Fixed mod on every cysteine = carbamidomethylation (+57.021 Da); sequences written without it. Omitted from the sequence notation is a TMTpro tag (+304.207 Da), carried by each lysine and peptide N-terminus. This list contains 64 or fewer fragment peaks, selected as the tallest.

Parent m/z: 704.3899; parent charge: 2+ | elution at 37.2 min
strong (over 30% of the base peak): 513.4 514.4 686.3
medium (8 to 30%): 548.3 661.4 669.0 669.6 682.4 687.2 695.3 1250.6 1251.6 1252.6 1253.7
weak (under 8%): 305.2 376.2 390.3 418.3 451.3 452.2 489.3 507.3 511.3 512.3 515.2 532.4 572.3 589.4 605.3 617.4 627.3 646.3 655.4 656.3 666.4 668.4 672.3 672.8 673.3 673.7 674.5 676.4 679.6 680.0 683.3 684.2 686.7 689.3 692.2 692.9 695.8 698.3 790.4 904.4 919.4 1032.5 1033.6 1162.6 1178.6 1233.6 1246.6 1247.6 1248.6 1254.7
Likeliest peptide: ALSSQLEEAR - fairly high, 90%
PTMs: only the fixed ones
Chemical formula: C53[13C]7H103N15[15N]2O21
Theoretical neutral mass: 1406.7690 Da
Explained intensity: 12%
Cleavages seen: 5 of 9
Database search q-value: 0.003
From protein: Serine/threonine-protein kinase MRCK gamma (CDC42BPG, Q6DT37)
Organism: Homo sapiens
Marked peaks: b1 at 376.2; b2 at 489.3; a3 at 548.3; parent-H2O++ at 695.3; y8 at 919.4; y9 at 1032.5; b7 at 1033.6; b8 at 1162.6; b9 at 1233.6

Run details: The biological source of the sample is Homo sapiens. Conditions of this sample: strain: Ramos; material: cells; extract: streptavidin enrichment of probe-labelled proteins (protein-directed ABPP); method: TMT multiplex, MS3, Orbitrap; multiplexed conditions: DMSO or competitors FWG-1A, FWG-1B, FWG-2A, FWG-2B (50 µM, 3 h) followed by alkyne probes FWG-3A, FWG-3B, FWG-4A, FWG-4B (10 µM, 1 h); fraction: 05. Proteins were digested with trypsin. Fragmentation: CID. The fragment scans are low resolution (about ±0.5 m/z).